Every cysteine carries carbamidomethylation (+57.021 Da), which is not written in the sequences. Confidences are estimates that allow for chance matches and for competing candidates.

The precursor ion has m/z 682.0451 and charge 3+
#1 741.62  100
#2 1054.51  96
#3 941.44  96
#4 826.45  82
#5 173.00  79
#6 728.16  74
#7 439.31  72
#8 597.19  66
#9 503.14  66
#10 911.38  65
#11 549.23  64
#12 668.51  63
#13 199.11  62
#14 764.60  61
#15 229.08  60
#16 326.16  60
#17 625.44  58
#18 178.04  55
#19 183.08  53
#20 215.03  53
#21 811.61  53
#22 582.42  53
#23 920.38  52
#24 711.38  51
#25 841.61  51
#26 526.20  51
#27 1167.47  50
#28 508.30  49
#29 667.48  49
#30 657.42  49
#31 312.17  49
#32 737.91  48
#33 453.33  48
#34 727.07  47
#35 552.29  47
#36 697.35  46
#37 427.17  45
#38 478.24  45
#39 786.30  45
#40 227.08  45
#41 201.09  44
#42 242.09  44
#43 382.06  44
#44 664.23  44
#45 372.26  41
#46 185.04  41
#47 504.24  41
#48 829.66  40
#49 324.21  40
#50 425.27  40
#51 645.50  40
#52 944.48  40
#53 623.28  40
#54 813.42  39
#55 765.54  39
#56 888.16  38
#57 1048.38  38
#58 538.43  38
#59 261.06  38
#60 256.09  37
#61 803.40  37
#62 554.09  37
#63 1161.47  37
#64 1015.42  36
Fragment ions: 185.04 -> y1 | 256.09 -> y2 | 425.27 -> b4 | 439.31 -> b8++ | 538.43 -> b5 | 582.42 -> y4 | 667.48 -> b6 | 697.35 -> y5 | 764.60 -> b7 | 765.54 -> b7 isotope | 813.42 -> b14++ | 826.45 -> y6 | 941.44 -> y7 | 1054.51 -> y8
Candidate: ILVVIEPLLIDEDYYAR[Label:13C(6)15N(4)]
Certainty: 99%
Modifications: a heavy SILAC label on R17
Molecular formula: C90[13C]6H152N16[15N]4O28
Calculated monoisotopic mass: 2043.1168 Da
Precursor mass error: -1.6 ppm
Matched intensity: 24%
Cleavages seen: 13 of 16
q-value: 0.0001
Source protein: Splicing factor 3B subunit 1 (SF3B1, O75533)
Protein positions: 574-590
Order not fixed by the main ion series: I1-V4

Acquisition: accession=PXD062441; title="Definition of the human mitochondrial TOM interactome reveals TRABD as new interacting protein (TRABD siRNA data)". Biological source: Homo sapiens. Sample details: strain: HEK293 Flp-In T-REx; material: whole cell lysate; medium: SILAC DMEM high glucose with 10% dialyzed FBS; time: 72 h after siRNA transfection; silac mix: TRABD siRNA versus non-targeting siRNA. Digested with trypsin. The measurements used Orbitrap Ascend as the mass spectrometer and HCD for fragmentation. Fragment masses are of low resolution, good to about 0.5 m/z.